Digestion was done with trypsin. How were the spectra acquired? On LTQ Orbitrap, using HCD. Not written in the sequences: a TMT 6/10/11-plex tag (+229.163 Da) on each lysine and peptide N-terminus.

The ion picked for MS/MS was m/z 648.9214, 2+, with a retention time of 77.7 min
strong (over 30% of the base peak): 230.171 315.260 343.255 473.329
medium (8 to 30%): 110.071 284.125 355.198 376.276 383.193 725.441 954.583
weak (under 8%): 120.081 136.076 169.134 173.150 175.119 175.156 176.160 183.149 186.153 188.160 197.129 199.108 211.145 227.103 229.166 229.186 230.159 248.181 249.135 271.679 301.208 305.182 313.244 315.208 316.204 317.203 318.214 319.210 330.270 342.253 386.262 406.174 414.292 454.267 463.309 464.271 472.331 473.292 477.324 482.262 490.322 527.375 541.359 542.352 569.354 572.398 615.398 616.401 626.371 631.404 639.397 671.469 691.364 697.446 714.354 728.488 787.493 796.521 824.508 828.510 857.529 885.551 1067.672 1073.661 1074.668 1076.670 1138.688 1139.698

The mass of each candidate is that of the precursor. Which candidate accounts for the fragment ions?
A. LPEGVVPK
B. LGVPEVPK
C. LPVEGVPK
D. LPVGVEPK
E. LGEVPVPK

LPEGVVPK, labeled A. Count of matched b and y ions: 12 for A, 7 for B, 9 for C, 6 for D and 7 for E.

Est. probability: 99%
Fragment ions: {"230.171": "tag ion", "473.329": "y2", "343.255": "b1", "315.260": "a1", "376.276": "y1", "954.583": "y7", "383.193": "int(PEGV)", "725.441": "b5", "284.125": "int(PEG)", "572.398": "y3", "824.508": "b6", "227.103": "int(PE)", "697.446": "a5", "626.371": "b4", "728.488": "y5", "482.262": "int(PEGVV)", "199.108": "int(PE-CO)", "569.354": "b3", "857.529": "y6", "541.359": "a3", "169.134": "int(VP-CO)", "671.469": "y4", "197.129": "int(VP)"}